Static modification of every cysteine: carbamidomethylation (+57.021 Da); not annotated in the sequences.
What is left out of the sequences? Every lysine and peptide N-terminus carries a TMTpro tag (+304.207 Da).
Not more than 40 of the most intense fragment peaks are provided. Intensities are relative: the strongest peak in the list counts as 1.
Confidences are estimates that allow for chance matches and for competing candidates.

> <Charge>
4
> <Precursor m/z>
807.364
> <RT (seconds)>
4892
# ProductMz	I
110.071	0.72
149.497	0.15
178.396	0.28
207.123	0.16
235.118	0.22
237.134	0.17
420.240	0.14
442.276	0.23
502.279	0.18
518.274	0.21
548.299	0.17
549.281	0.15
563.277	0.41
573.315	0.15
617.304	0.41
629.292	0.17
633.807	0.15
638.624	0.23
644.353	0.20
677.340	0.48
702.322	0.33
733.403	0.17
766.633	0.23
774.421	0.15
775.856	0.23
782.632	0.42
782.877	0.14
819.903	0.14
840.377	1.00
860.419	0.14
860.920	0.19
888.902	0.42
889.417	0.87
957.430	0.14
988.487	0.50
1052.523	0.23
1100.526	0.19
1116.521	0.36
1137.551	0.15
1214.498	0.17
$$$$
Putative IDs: {"DQEPDVHYDFEPHVSANAWS(+79.97)PVM(+15.99)R": "probable"}
Mods: phosphorylation on S20 and oxidation on M23
Calculated monoisotopic mass: 3225.4188 Da
Cleavages seen: 13 of 23
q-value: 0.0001
Protein: Rho GTPase-activating protein 45 (ARHGAP45, Q92619)
Residues whose order the peaks leave open: P4-D5, Y8-D9, S15-S20, P21-R24
What each peak is: 518.27 is y4; 1214.50 is y10; 420.24 is b1; 548.30 is b2; 677.34 is b3; 889.42 is b5; 988.49 is b6; 563.28 is b7(2+); 702.32 is b9(2+); 775.86 is b10(2+); 840.38 is b11(2+); 888.90 is b12(2+); 957.43 is b13(2+); 638.62 is b13(3+); 1116.52 is y10-98; 207.12 is PH-28 internal; 235.12 is PH internal; 237.13 is VH internal; 110.07 is imm(H)

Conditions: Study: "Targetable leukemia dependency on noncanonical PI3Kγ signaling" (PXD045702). The sample derives from Homo sapiens. Conditions of this sample: extract: phosphopeptide enrichment (Fe-NTA). Enzyme used for proteolysis: trypsin. The instrument in this experiment was Orbitrap Fusion Lumos; ions were fragmented by HCD.